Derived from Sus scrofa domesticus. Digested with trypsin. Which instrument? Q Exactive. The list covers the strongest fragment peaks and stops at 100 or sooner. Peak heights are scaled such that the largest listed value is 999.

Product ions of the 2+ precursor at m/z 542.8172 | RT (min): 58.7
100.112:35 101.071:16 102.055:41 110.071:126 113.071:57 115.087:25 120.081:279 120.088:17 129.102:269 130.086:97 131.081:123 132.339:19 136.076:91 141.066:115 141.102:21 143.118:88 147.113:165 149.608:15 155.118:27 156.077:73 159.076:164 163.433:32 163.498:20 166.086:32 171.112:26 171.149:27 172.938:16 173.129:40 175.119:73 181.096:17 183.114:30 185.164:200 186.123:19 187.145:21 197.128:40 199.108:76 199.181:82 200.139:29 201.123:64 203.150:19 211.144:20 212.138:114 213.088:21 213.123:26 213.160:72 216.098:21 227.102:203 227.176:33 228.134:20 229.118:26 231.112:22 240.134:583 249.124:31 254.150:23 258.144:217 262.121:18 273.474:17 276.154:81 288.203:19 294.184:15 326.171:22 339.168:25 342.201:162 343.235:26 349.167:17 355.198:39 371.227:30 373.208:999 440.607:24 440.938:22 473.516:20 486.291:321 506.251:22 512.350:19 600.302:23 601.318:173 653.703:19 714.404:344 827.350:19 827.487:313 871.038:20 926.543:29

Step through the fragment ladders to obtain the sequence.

Charge 2+ and m/z 542.8172 put the neutral mass of the precursor at 1083.620 Da.

The y-ion series, read from the C-terminus, with a start of 19.018 (water plus a proton):
y1 147.113: +128.095 = K
y2 276.154: +129.041 = E
y3 373.208: +97.054 = P
y4 486.291: +113.083 = L/I
y5 601.318: +115.027 = D
y6 714.404: +113.086 = L/I
y7 827.487: +113.083 = L/I
From the end of the y ladder to the whole peptide (MH+): 257.14 = maybe E + K, or R + T; order not shown

From the N-terminus, the b series, with one proton (1.007) as its origin:
b2 159.076: +158.069 = maybe A + S, or G + T; order not shown
b3 258.144: +99.068 = V
b4 371.227: +113.083 = L/I

Result: [158.069 Da]VLLDLPEK, incomplete where a mass is shown. Mass does not tell L from I, so L stands for either.

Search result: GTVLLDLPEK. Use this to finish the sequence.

158.069 Da is GT, whose residues add up to 158.069.
Its calculated mass is 1083.618 Da, and the precursor gives 1083.620.

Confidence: very high, 99%
Peak annotations:
147.11	y1
276.15	y2
373.21	y3
486.29	y4
601.32	y5
714.40	y6
827.49	y7
159.08	b2
258.14	b3
371.23	b4
129.10	y1-H2O
130.09	y1-NH3
355.20	y3-H2O
141.07	b2-H2O
240.13	b3-H2O
131.08	a2
343.24	a4
173.13	TV-CO internal
183.11	TV-H2O internal
185.16	VL-CO internal
199.11	PE-CO internal
199.18	LL-CO internal
201.12	TV internal
211.14	LP internal
213.16	VL internal
227.10	PE internal
227.18	LL internal
229.12	LD internal
326.17	DLP internal
342.20	LLD internal
102.06	immonium E